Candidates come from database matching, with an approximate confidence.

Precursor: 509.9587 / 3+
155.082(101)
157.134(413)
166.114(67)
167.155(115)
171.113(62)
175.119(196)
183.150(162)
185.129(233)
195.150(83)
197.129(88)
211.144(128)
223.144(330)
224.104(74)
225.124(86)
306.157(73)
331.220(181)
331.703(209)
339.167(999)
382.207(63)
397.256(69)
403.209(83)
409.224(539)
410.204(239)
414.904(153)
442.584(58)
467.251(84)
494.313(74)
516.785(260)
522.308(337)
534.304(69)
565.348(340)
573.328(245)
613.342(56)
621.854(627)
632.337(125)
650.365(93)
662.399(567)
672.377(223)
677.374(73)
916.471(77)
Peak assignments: 175.12 y1 +R; 331.22 y2 +R; 166.11 y2^2; 467.25 y7^2; 516.79 y8^2 +V; 573.33 y9^2 +L; 621.85 y10^2 +P; 414.90 y10^3; 672.38 y11^2 +T; 185.13 b2 +AL; 916.47 y7-17; 613.34 y10-17^2; 157.13 a2
Ranked matches:
1) ALTPLVC[Carbamidomethyl]LTLDRR, 99%
Formula: C66H118N20O19S
Backbone bonds with an ion: 7 of 12
Protein match: cGMP-dependent protein kinase (CHLRE_12g493250v5, A8JDQ7)
Residues: 276-288
Taxon: Chlamydomonas reinhardtii
Observed mass: 1526.854 Da

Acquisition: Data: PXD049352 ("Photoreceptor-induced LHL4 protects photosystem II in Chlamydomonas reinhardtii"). The sample was taken from Chlamydomonas reinhardtii. Proteolytic enzyme: trypsin. Note that the instrument was Orbitrap Exploris 480.